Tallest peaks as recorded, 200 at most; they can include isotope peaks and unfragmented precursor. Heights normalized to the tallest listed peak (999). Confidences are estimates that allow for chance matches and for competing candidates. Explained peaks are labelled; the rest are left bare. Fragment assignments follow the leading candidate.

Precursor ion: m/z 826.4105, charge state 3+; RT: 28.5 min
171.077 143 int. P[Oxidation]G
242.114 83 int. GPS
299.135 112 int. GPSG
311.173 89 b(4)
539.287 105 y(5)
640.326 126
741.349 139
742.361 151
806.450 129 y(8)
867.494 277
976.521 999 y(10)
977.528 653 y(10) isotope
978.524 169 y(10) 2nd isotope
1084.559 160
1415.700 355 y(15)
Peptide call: GPVGPSGPP[Oxidation]GKDGTSGHP[Oxidation]GPIGPP[Oxidation]GPR (0.30)
Measured neutral mass: 2476.210 Da

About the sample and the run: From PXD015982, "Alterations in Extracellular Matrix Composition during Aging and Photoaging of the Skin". Taxonomy: Homo sapiens. The protein sample was treated with trypsin for digestion. The data come from LTQ Orbitrap Velos.